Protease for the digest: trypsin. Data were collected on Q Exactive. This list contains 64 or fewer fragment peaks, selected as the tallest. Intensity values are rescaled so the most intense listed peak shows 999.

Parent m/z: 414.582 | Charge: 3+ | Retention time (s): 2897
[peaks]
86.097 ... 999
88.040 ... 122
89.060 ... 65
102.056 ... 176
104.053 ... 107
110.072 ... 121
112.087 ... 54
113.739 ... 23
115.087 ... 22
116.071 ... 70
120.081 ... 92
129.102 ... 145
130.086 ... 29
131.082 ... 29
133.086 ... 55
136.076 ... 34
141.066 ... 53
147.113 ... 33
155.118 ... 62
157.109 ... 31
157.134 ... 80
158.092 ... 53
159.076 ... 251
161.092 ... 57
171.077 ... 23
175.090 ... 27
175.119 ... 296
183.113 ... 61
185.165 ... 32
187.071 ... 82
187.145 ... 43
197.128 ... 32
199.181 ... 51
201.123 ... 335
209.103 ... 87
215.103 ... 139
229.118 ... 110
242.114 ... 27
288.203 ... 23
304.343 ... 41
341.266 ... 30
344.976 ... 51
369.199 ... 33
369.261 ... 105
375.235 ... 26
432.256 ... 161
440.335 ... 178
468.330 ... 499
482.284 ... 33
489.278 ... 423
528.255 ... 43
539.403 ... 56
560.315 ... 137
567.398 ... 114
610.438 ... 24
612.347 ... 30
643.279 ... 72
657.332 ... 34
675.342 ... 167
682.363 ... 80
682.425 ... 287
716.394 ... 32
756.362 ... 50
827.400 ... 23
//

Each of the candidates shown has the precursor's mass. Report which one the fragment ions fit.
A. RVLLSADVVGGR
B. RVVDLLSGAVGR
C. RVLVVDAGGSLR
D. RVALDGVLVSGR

Answer: C

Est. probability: 0.99
What each peak is: y(1) +R 175.119, y(2) +L 288.203, y(3) +S 375.235, y(4) +G 432.256, y(5) +G 489.278, y(6) +A 560.315, y(7) +D 675.342, b(3) +RVL 369.261, b(4) +V 468.330, b(5) +V 567.398, b(6) +D 682.425, y(1)-H2O 157.109, y(1)-NH3 158.092, y(7)-H2O 657.332, b(2)-NH3++ 120.081, a(3) 341.266, a(4) 440.335, a(5) 539.403, internal DA-CO 159.076, internal SL-H2O 183.113, internal DA 187.071, internal SL 201.123, internal VD 215.103, Imm-L/I 86.097, Imm-D 88.040, Imm-R-NH3 112.087